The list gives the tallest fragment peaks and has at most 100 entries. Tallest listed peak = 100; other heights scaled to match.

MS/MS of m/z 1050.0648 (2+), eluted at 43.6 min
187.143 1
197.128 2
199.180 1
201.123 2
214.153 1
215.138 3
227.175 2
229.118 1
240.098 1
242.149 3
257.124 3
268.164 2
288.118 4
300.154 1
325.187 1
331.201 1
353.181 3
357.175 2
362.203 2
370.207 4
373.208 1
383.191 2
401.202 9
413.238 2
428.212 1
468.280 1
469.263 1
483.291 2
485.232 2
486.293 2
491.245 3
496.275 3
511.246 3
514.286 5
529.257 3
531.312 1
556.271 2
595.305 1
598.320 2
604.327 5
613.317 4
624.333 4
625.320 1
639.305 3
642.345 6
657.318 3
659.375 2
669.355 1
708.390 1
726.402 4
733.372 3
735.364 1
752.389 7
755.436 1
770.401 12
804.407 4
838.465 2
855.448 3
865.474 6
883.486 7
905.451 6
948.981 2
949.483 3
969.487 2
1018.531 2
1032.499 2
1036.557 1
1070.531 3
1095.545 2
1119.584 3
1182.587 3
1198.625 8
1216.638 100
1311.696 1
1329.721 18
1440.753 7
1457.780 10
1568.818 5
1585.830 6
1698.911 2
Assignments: 362.203 = y3, 491.245 = y4, 604.327 = y5, 733.372 = y6, 804.407 = y7, 905.451 = y8, 1018.531 = y9, 1119.584 = y10, 1216.638 = y11, 1329.721 = y12, 1457.780 = y13, 1585.830 = y14, 1698.911 = y15, 215.138 = b2, 401.202 = b4, 514.286 = b5, 642.345 = b6, 770.401 = b7, 883.486 = b8, 1198.625 = y11-H2O, 1440.753 = y13-NH3, 1568.818 = y14-NH3, 197.128 = b2-H2O, 268.164 = b3-H2O, 383.191 = b4-H2O, 496.275 = b5-H2O, 624.333 = b6-H2O, 625.320 = b6-NH3, 752.389 = b7-H2O, 865.474 = b8-H2O, 187.143 = a2, 373.208 = a4, 486.293 = a5, 201.123 = DL-CO internal, 214.153 = LQ-CO internal, 229.118 = DL internal, 242.149 = LQ internal, 257.124 = QQ internal, 288.118 = TAD internal, 300.154 = ADL internal, 357.175 = DLQ internal, 370.207 = LQQ internal, 413.238 = PTLT internal, 428.212 = ADLQ internal, 483.291 = LQQI internal, 485.232 = DLQQ internal, 613.317 = PTLTAE internal
Sequence: LTADLQQIPTLTAEIENTK
Confidence in the match: very high, 99%
Modifications: none; Formula: C91H155N23O33; Monoisotopic mass: 2098.1158 Da; Precursor mass error: -0.3 ppm; Share of listed intensity explained: 82%; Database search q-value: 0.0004; Measured neutral mass: 2098.115 Da; Stretches of unproven order: L1-T2, A3-D4, N17-K19

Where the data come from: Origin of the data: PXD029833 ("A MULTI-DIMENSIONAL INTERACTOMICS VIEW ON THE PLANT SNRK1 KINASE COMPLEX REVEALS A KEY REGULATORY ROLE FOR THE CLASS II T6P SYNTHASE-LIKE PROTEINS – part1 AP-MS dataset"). Organism of origin: Arabidopsis thaliana. The proteins had been digested by trypsin.